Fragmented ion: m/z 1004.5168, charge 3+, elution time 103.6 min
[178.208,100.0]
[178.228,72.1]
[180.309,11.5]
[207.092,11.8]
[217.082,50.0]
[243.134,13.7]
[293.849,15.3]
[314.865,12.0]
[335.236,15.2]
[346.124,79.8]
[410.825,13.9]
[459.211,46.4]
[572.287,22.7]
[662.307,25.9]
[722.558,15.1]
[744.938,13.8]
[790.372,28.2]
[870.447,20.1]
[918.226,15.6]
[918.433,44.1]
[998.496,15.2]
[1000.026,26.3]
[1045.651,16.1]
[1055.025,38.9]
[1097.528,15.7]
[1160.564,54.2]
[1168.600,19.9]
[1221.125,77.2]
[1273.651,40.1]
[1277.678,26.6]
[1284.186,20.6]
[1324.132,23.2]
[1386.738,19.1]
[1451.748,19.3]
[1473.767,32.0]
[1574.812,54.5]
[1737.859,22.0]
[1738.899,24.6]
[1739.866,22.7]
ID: SEELLSQVQFLYTSLLK(+114.04)QQEEQTR (99%)
Theoretical neutral mass: 3010.5247 Da | Intensity explained: 53% | Backbone bonds with an ion: 13 of 23 | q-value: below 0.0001 | Source protein: Centrosomal protein of 55 kDa (CEP55, Q53EZ4) | Protein positions: 325-348 | Protein's organism: Homo sapiens | Precursor neutral mass: 3010.529 Da
Peaks accounted for: 662.307 is y5+, 790.372 is y6+, 918.433 is y7+, 1160.564 is y8+, 1273.651 is y9+, 1386.738 is y10+, 1473.767 is y11+, 1574.812 is y12+, 1737.859 is y13+, 217.082 is b2+, 346.124 is b3+, 459.211 is b4+, 572.287 is b5+, 1738.899 is b15+, 1055.025 is y16-NH3++, 1168.600 is y18-NH3++, 998.496 is parent-H2O+++, 243.134 is internal-EL

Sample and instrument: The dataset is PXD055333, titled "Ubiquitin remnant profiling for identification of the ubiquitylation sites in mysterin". The specimen is from Homo sapiens. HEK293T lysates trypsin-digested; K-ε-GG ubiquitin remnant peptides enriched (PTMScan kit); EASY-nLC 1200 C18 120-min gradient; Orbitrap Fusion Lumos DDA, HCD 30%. Enzyme: trypsin. Fragment spectra were generated by HCD and measured on Orbitrap Fusion Lumos.